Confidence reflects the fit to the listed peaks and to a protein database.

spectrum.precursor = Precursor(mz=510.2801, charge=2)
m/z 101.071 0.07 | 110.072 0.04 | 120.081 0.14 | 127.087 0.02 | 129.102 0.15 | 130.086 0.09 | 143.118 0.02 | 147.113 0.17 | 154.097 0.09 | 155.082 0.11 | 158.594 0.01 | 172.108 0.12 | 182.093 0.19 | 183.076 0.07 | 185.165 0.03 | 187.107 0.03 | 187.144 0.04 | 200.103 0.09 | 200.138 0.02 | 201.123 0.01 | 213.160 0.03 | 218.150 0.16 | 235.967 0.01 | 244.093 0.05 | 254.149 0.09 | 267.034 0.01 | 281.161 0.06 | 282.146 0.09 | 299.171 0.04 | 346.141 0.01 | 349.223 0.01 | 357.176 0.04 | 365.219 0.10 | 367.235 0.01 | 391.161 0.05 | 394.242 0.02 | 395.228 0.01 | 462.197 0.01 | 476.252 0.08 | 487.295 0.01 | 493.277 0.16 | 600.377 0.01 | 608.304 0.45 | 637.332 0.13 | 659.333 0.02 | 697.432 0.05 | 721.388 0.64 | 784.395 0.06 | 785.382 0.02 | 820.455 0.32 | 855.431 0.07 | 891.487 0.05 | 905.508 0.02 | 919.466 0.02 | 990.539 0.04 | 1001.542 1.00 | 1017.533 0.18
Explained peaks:
721.388 y6
608.304 y5
820.455 y7
182.093 b2-H2O
147.113 y1
218.150 y2
493.277 y4
129.102 y1-H2O
120.081 imm. F
637.332 b6-H2O
172.108 a2
365.219 y3
130.086 y1-NH3
282.146 b3-NH3
200.103 b2
476.252 y4-NH3
101.071 a1
183.076 b2-NH3
855.431 b8-H2O
784.395 b7-H2O
281.161 b3-H2O
891.487 y8
244.093 int. DQ
391.161 int. DQF
357.176 int. LDQ
299.171 b3
213.160 int. VL
185.165 int. VL-CO
785.382 b7-NH3
200.138 y2-H2O
394.242 b4-H2O
201.123 y2-NH3
395.228 b4-NH3
462.197 int. DQFA
First choice: QAVLDQFAK
Reliability: high, 99%
PTMs: none
Molecular formula: C46H74N12O14
Monoisotopic mass: 1018.5447 Da
Mass error: +0.9 ppm
Explained intensity: 67%
Cleavages seen: 8 of 8
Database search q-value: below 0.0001
Protein match: Probable quinol monooxygenase YgiN (ygiN, P0ADU3)
Protein's organism: Escherichia coli
Measured neutral mass: 1018.546 Da
Residues the ladder does not order: none

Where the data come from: The origin of the sample is Escherichia coli. Sample conditions: strain: chi1488 (minicell-producing); material: minicells (cell poles); extract: anti-GFP pull-down of MS2-GFP-bound RNA, on-bead tryptic digest. The digest was prepared with trypsin. Instrument = Q Exactive Plus. Note that fragments of known charge are reported as if singly charged.